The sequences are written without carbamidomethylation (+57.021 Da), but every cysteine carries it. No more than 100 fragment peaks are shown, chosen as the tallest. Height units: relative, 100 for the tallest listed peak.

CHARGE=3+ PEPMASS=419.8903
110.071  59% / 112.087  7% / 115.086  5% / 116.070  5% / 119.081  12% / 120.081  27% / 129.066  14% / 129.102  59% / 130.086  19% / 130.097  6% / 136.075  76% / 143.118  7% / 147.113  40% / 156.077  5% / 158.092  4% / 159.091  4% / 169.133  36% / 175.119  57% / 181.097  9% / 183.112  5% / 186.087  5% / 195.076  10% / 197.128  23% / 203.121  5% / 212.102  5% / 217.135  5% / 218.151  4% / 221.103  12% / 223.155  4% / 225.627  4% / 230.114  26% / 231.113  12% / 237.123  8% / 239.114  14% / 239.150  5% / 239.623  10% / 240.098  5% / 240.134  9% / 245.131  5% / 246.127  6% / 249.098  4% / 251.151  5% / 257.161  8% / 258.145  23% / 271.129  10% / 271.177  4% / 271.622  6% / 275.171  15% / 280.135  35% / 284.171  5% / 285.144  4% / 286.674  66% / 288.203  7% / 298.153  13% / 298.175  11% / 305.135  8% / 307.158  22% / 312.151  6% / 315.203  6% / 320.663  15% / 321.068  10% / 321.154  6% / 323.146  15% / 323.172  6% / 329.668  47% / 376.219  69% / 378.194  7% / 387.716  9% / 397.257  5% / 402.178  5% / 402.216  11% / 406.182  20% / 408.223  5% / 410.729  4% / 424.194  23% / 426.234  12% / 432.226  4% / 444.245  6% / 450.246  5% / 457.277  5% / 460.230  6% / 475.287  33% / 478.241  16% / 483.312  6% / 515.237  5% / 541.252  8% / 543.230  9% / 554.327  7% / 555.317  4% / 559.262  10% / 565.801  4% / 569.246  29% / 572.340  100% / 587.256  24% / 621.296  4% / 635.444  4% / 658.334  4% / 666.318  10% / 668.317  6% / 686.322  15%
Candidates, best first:
1. GQHTYVPVTQK: 0.99
Modified residues: none
Elemental formula: C56H88N16O17
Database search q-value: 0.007
Order taken from the database: G1-Q2
Peak labels: 110.071 -> Imm-H | 129.102 -> y(1)-H2O | 130.086 -> y(1)-NH3 | 136.075 -> Imm-Y | 147.113 -> y(1) | 158.092 -> a(2) | 169.133 -> internal VP-CO | 186.087 -> b(2) | 197.128 -> internal VP | 212.102 -> internal TQ-H2O | 221.103 -> internal HT-H2O | 230.114 -> internal TQ | 239.114 -> internal HT | 257.161 -> y(2)-H2O | 258.145 -> y(2)-NH3 | 275.171 -> y(2) | 286.674 -> y(5)++ | 298.175 -> internal PVT | 305.135 -> b(3)-H2O | 323.146 -> b(3) | 376.219 -> y(3) | 402.178 -> internal HTY | 406.182 -> b(4)-H2O | 424.194 -> b(4) | 426.234 -> internal PVTQ | 457.277 -> y(4)-H2O | 475.287 -> y(4) | 554.327 -> y(5)-H2O | 555.317 -> y(5)-NH3 | 559.262 -> a(5) | 569.246 -> b(5)-H2O | 572.340 -> y(5) | 587.256 -> b(5) | 658.334 -> a(6) | 668.317 -> b(6)-H2O | 686.322 -> b(6)

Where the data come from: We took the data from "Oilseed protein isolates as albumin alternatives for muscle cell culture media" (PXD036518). Conditions of this sample: organism: Brassica napus; material: rapeseed protein isolate; extract: alkaline extraction, acid precipitation, soluble at pH 7.2, ultrafiltration 3 kDa. Cleaved with trypsin. For these measurements the instrument was Orbitrap Exploris 480 and fragmentation was done by HCD.